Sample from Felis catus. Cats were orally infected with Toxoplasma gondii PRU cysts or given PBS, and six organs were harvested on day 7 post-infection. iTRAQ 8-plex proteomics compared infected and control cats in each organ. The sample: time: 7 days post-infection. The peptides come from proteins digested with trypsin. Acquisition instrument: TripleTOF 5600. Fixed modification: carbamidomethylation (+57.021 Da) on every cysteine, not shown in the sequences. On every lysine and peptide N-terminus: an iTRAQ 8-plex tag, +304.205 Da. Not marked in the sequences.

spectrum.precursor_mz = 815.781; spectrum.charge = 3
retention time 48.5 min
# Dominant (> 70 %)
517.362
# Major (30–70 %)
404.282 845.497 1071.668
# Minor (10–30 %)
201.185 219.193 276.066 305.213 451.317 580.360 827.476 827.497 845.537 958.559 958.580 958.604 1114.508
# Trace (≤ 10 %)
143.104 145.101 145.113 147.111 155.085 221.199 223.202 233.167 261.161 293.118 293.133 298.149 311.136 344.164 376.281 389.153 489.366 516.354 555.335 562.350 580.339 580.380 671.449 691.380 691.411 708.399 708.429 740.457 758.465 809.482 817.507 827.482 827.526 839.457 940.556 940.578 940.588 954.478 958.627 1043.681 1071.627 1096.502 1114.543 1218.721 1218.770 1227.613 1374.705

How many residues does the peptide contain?
Number of residues: 16.

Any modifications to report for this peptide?
No, none.

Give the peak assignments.
261.16: int(LF), 276.07: int(CD), 305.21: tag ion, 376.28: a1, 404.28: b1, 451.32: y1, 489.37: a2, 517.36: b2, 562.35: y2-H2O, 580.36: y2, 671.45: b4, 691.38: y3-NH3, 708.43: y3, 740.46: b5-H2O, 758.47: b5, 817.51: a6, 827.50: b6-H2O, 839.46: y4, 845.50: b6, 940.58: b7-H2O, 954.48: y5, 958.58: b7, 1071.67: b8, 1096.50: y6-H2O, 1114.51: y6, 1218.72: b9, 1227.61: y7

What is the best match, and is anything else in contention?
VLPGSSILFLCDMQEK (99%)